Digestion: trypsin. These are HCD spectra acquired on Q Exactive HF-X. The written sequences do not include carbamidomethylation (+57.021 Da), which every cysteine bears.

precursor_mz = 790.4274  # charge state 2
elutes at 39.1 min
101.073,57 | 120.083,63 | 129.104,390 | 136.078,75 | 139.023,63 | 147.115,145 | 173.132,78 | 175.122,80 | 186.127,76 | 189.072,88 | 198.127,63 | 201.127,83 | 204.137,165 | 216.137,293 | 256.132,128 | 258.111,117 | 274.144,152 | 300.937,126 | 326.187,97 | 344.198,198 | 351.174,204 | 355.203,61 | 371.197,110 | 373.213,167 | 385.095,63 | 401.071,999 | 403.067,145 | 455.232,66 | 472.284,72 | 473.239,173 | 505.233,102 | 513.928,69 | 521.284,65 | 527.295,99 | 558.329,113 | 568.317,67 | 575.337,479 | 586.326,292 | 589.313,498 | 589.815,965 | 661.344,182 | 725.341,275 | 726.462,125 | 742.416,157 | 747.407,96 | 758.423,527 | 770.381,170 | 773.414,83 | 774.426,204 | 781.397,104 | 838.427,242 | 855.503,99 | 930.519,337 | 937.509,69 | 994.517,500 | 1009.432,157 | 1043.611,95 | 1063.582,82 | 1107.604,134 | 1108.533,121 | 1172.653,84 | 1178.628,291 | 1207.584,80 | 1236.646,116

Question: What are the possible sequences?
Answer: SKQEIGVIGM[Oxidation]AVM[Oxidation]GK
Certainty: 99%

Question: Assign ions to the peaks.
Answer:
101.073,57 [immonium Q] | 120.083,63 [unknown] | 129.104,390 [y1-H2O] | 136.078,75 [unknown] | 139.023,63 [unknown] | 147.115,145 [y1] | 173.132,78 [unknown] | 175.122,80 [unknown] | 186.127,76 [y2-H2O] | 189.072,88 [unknown] | 198.127,63 [b2-H2O] | 201.127,83 [unknown] | 204.137,165 [y2] | 216.137,293 [b2] | 256.132,128 [unknown] | 258.111,117 [unknown] | 274.144,152 [unknown] | 300.937,126 [unknown] | 326.187,97 [b3-H2O] | 344.198,198 [b3] | 351.174,204 [y3] | 355.203,61 [unknown] | 371.197,110 [QEI internal] | 373.213,167 [unknown] | 385.095,63 [unknown] | 401.071,999 [unknown] | 403.067,145 [unknown] | 455.232,66 [b4-H2O] | 472.284,72 [unknown] | 473.239,173 [b4] | 505.233,102 [unknown] | 513.928,69 [unknown] | 521.284,65 [y5] | 527.295,99 [unknown] | 558.329,113 [a5] | 568.317,67 [b5-H2O] | 575.337,479 [unknown] | 586.326,292 [b5] | 589.313,498 [unknown] | 589.815,965 [unknown] | 661.344,182 [y7-CH4SO] | 725.341,275 [y7] | 726.462,125 [unknown] | 742.416,157 [b7] | 747.407,96 [unknown] | 758.423,527 [parent-CH4SO(2+)] | 770.381,170 [unknown] | 773.414,83 [unknown] | 774.426,204 [y8-CH4SO] | 781.397,104 [unknown] | 838.427,242 [y8] | 855.503,99 [b8] | 930.519,337 [y10-CH4SO] | 937.509,69 [unknown] | 994.517,500 [y10] | 1009.432,157 [unknown] | 1043.611,95 [y11-CH4SO] | 1063.582,82 [unknown] | 1107.604,134 [y11] | 1108.533,121 [unknown] | 1172.653,84 [y12-CH4SO] | 1178.628,291 [unknown] | 1207.584,80 [unknown] | 1236.646,116 [y12]

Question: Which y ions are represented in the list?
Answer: y1, y2, y3, y5, y7, y8, y10, y11 and y12.

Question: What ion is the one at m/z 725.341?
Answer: The peak at m/z 725.341 comes from y7, that is, the last 7 residues (GMAVMGK), charge 1+.

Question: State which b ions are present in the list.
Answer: b2, b3, b4, b5, b7 and b8.

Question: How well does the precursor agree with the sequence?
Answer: That is an error of +18.5 ppm, since the calculated m/z is 790.4128.